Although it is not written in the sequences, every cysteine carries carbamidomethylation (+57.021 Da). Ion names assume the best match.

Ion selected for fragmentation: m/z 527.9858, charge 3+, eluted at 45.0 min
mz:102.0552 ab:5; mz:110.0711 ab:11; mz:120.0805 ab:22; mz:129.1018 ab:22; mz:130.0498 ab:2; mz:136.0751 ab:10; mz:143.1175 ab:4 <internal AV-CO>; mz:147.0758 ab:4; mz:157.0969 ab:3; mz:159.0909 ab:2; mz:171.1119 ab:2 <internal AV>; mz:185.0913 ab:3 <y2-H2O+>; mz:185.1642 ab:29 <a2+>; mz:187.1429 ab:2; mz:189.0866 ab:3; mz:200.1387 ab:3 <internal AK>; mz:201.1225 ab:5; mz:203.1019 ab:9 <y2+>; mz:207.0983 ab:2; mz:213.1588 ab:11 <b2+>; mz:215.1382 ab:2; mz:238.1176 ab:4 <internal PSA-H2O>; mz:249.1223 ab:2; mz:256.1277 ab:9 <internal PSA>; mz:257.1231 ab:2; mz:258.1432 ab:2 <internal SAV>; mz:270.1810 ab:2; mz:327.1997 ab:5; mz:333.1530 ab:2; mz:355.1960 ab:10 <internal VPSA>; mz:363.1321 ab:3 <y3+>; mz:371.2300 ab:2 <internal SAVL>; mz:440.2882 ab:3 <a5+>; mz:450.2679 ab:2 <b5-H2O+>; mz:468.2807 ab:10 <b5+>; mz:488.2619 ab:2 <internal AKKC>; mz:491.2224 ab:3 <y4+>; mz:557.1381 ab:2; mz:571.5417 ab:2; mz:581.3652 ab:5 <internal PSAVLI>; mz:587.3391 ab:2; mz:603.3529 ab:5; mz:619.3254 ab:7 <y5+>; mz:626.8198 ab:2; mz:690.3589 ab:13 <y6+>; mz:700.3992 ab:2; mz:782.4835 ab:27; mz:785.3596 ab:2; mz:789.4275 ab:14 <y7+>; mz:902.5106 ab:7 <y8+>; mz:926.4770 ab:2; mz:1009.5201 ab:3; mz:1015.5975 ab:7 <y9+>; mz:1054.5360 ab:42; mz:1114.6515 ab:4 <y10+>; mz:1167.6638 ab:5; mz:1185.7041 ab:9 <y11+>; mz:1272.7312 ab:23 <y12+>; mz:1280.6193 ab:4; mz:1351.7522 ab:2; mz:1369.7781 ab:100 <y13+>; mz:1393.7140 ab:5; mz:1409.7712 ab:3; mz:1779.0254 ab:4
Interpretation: LVPSAVLIVAKKCPS, probability 0.99
Chemical formula: C72H128N18O19S
Theoretical neutral mass: 1580.9324 Da
Error: +2.0 ppm
Matched intensity: 57%
Bonds covered: 12 of 14
Protein match: UBX domain-containing protein 1 (Ubxn1, Q922Y1)
Residues: 283-297
Organism: Mus musculus
Order taken from the database: L1-V2, P14-S15

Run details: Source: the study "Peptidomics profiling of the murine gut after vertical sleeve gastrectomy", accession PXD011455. Sample species: Mus musculus. Sample conditions: extract: 80% acetonitrile supernatant, HLB solid phase extraction, reduced and alkylated peptides. No digest: the peptides were measured without adding a protease. Measured on Q Exactive.